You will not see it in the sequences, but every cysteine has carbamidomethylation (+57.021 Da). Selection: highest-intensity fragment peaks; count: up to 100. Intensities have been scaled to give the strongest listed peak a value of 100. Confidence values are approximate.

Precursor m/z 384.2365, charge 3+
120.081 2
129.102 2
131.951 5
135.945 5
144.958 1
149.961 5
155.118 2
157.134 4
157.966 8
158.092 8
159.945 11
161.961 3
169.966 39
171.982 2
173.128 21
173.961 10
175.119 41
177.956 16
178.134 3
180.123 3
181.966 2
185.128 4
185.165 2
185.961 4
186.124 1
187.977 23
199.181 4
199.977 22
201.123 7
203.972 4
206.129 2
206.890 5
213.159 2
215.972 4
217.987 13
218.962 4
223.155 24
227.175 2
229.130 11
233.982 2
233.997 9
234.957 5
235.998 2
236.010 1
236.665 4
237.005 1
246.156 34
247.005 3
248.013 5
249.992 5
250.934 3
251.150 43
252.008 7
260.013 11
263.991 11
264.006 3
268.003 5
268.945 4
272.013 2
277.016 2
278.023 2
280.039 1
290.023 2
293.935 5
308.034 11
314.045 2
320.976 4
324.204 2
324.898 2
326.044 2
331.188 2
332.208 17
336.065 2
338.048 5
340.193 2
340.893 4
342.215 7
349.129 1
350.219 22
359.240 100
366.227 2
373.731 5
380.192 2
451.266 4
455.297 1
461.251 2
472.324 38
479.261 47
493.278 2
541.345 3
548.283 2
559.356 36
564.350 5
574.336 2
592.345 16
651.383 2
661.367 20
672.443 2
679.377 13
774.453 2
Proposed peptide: HLVELSILAR
Confidence: 0.99
Error: +0.6 ppm | Explained intensity: 62% | Protein match: Serine-protein kinase ATM (ATM, Q13315) | Residues: 2254-2263 | Species: Homo sapiens | Measured neutral mass: 1149.688 Da
Peaks accounted for:
  359.240 y3
  479.261 b4
  251.150 b2
  175.119 y1
  472.324 y4
  559.356 y5
  246.156 y2
  223.155 a2
  350.219 b3
  173.128 internal-LS-CO
  661.367 b6-H2O
  332.208 b3-H2O
  592.345 b5
  679.377 b6
  229.130 y2-NH3
  158.092 y1-NH3
  201.123 internal-LS
  342.215 y3-NH3
  564.350 a5
  199.181 internal-IL-CO
  185.128 internal-LA
  451.266 a4
  236.665 y4²⁺
  157.134 internal-LA-CO
  541.345 y5-H2O
  180.123 y3²⁺
  340.193 b6²⁺
  672.443 y6
  461.251 b4-H2O
  574.336 b5-H2O
  651.383 a6
  185.165 internal-LV-CO
  331.188 b6-H2O²⁺
  774.453 b7-H2O
  227.175 internal-IL
  213.159 internal-LV
  455.297 y4-NH3

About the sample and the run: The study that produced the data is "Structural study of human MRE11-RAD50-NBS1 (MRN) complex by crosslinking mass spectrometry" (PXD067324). This sample is of Homo sapiens origin. Recorded for this sample: material: purified recombinant MRN complex with ATM and DNA; strain: Expi293F (expression host); treatment: BS3 crosslinking with 80 bp dsDNA, ATP and ATM; extract: in-gel trypsin digest. The peptides come from proteins digested with trypsin. Spectrometer: Orbitrap Exploris 480. The software merged each recognised isotope cluster into one peak at charge 1.